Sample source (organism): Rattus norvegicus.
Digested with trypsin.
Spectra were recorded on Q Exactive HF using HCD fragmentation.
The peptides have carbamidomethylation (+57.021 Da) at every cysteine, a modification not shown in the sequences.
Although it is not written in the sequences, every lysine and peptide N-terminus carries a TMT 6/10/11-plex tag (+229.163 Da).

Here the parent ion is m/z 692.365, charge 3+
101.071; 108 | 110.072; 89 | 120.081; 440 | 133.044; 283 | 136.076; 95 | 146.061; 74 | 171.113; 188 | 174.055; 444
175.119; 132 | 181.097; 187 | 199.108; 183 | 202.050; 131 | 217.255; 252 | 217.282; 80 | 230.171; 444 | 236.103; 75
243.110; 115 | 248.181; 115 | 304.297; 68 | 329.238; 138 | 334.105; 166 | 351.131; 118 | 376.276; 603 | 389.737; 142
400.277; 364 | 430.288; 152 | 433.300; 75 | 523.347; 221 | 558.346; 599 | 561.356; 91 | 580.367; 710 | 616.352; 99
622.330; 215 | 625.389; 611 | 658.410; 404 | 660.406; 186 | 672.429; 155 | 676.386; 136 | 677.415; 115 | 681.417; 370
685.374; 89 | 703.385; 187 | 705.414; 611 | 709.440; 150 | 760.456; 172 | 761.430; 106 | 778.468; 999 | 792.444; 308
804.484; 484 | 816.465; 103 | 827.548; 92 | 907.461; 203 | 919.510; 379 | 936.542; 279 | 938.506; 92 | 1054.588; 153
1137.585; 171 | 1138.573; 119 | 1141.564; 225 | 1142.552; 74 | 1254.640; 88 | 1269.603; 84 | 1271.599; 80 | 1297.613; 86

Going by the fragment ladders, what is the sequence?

Charge 3+ and m/z 692.365 put the neutral mass of the precursor at 2074.073 Da.

y ladder, read from the C-terminal end, beginning with water plus a proton (19.018):
y1 376.276: +357.258 = K(+229.16)
y2 523.347: +147.071 = F
y3 580.367: +57.020 = G
y4 681.417: +101.050 = T
y5 778.468: +97.051 = P
y6 938.506: +160.038 = C(+57.02)
y(n) 1271.599: +333.093 = residues left unassigned
Interval from the last y ion to the full peptide (MH+): 803.48 = residues left unassigned

b ladder, read from the N-terminal end, beginning with a proton (1.007):
b2 430.288: +429.281 = a gap that may be L/I + S, or T + V, after taking off the terminal +229.16 (this step gives no order)
b3 558.346: +128.058 = Q
b4 705.414: +147.068 = F
b5 804.484: +99.070 = V
b6 919.510: +115.026 = D
b(n) 1137.585: +218.075 = a gap that may be A + M(+15.99), or M + S (this step gives no order)
b(n) 1297.613: +160.028 = C(+57.02)

Together the steps give (429.281 Da)QFVD(218.075 Da)CPTGFK, with each open stretch written as its mass.

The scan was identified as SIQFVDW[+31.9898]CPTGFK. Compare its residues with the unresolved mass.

429.281 = [+229.1629]-SI (calculated 429.279)
218.075 = W[+31.9898] (calculated 218.069)
The peptide's calculated mass is 2074.060 Da.

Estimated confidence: probable, 90%
Peak assignments: 778.47 = y5 | 580.37 = y3 | 705.41 = b4 | 376.28 = y1 | 558.35 = b3 | 804.48 = b5 | 230.17 = tag ion | 120.08 = immonium F | 919.51 = b6 | 681.42 = y4 | 133.04 = immonium C(cam) | 523.35 = y2 | 171.11 = internal-PT-28 | 181.10 = internal-PT-18 | 199.11 = internal-PT | 760.46 = y5-18 | 1137.59 = b7 | 334.11 = internal-DW[+31.9898] | 430.29 = b2 | 389.74 = y5^2 | 101.07 = immonium Q | 938.51 = y6 | 1297.61 = b8 | 1271.60 = y8